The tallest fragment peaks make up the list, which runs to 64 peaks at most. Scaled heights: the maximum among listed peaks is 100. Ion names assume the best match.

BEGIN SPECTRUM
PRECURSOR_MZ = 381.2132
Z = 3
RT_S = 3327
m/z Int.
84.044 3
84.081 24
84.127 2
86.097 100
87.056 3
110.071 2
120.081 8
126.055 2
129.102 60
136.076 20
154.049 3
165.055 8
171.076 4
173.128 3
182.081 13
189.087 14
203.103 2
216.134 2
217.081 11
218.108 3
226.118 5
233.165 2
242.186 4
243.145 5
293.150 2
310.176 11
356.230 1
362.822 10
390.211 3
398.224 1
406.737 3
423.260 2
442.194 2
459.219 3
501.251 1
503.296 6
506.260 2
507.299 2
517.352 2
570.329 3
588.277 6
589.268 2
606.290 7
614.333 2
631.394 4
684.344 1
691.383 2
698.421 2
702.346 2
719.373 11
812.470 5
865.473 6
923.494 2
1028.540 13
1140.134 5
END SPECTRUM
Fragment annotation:
86.097,imm L/I
84.081,imm K-NH3
136.076,imm Y
189.087,int SE-CO
182.081,y1
1028.540,y8
310.176,y2
719.373,b6
217.081,int SE
120.081,imm F
503.296,int NKFL
243.145,int NK
812.470,y6
242.186,int LK
459.219,int SENK
570.329,y4
390.211,int NKF
406.737,y6²⁺
173.128,a2
84.044,imm E-H2O
87.056,imm N
506.260,y8-NH3²⁺
423.260,y3
293.150,y2-NH3
698.421,y5
923.494,y7-H2O
702.346,b6-NH3
517.352,int KFLK
398.224,y6-NH3²⁺
Interpretation: ISENKFLKY
Assignment confidence: very high
Mods: none
Backbone bonds with an ion: 7 of 8
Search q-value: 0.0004
Source protein: Poly(A) RNA polymerase, mitochondrial (MTPAP, Q9NVV4)
Position in protein: 86-94
Organism: Homo sapiens
Neutral mass: 1140.618 Da

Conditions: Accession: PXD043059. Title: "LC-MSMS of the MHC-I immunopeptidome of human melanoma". Sampled organism(s): Homo sapiens. Recorded for this sample: extract: MHC class I immunoprecipitated peptides. The peptides were measured without protease digestion. Data acquired on orbitrap.